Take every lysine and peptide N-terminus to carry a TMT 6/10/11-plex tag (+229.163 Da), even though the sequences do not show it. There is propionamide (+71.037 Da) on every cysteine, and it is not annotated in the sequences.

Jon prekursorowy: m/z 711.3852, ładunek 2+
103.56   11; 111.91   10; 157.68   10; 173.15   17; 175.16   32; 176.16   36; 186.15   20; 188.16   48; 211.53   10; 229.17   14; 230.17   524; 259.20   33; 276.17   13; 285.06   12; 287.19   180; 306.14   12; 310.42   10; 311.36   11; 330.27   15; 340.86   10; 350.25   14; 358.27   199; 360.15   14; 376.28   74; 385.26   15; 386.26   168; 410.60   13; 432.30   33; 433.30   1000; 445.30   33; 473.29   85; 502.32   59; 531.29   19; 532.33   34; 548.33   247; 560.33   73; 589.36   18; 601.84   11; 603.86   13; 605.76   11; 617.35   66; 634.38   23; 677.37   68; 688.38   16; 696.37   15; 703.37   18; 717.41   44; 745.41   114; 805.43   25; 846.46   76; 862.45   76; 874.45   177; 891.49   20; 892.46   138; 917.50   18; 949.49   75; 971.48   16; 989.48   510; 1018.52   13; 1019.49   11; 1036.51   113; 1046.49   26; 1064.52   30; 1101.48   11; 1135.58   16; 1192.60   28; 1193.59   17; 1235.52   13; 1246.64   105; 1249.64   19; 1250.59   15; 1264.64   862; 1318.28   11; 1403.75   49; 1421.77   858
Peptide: GVSSGQEN[Deamidated]GK
Confidence: near certain, 99%
Other candidates: none
Modifications: deamidation on N8 | Calculated mass: 1420.7564 Da | Error: -0.4 ppm | Intensity explained: 72% | Backbone bonds with an ion: 9 of 9 | Protein's organism: Mus musculus | Order not fixed by the main ion series: none
Peak identities: 230.17 intact tag, 259.20 a1, 287.19 b1, 358.27 a2, 360.15 int SSGQ, 376.28 y1, 386.26 b2, 433.30 y2, 445.30 a3, 473.29 b3, 532.33 a4, 548.33 y3, 560.33 b4, 617.35 b5, 677.37 y4, 717.41 a6, 745.41 b6, 805.43 y5, 846.46 a7, 862.45 y6, 874.45 b7, 949.49 y7, 989.48 b8, 1019.49 y8-NH3, 1036.51 y8, 1046.49 b9, 1135.58 y9, 1421.77 p

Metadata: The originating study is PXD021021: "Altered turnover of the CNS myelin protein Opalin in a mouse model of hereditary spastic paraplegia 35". The sample originates from Mus musculus. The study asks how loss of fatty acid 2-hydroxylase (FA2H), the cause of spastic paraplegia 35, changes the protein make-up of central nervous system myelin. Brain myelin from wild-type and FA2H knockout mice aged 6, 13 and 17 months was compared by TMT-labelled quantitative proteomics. Experimental condition: material: brain myelin; mixed conditions: wild type and FA2H knockout at 6, 13 and 17 months. The digest was prepared with trypsin. The data come from LTQ Orbitrap Velos. Fragments with a clear isotope pattern were recalculated as singly charged ions.